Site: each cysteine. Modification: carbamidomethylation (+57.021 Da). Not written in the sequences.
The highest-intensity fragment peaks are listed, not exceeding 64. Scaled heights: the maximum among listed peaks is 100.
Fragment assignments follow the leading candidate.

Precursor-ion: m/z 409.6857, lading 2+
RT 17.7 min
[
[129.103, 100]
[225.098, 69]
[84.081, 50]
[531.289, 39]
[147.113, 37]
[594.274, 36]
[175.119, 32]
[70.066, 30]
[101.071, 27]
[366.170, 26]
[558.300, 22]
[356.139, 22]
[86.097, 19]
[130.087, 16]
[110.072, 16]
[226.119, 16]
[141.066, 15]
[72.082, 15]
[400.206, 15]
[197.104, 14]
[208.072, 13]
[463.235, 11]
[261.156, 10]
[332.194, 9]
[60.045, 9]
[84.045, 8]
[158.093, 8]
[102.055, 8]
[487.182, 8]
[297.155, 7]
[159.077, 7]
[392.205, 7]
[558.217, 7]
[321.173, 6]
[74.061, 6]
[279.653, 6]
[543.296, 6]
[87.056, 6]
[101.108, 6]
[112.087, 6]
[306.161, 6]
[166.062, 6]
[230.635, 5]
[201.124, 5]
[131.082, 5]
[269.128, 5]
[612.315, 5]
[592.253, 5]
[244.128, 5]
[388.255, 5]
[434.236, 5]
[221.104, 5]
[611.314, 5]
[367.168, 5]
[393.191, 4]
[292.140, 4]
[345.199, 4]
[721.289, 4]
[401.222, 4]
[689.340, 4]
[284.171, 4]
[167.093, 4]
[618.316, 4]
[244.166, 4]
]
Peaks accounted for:
- 60.05: a1
- 84.08: imm. K-NH3
- 87.06: imm. N
- 101.11: imm. K
- 110.07: imm. H
- 129.10: y1-H2O
- 130.09: y1-NH3
- 147.11: y1
- 197.10: a2
- 225.10: b2
- 244.13: y2-NH3
- 261.16: y2
- 332.19: y3
- 356.14: b3
- 366.17: y6++
- 463.24: y4
- 487.18: b4
- 558.22: b5
- 594.27: y5
Putative peptide: SHMMANK (0.99)
Elemental formula: C32H55N11O10S2
Calculated monoisotopic mass: 817.3575 Da
Precursor mass error: -0.8 ppm
Explained intensity: 52%
Species: Homo sapiens
Order taken from the database: none

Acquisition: This sample is of Homo sapiens origin. Sample details: material: glioblastoma cell line cells. MS/MS fragmentation: HCD.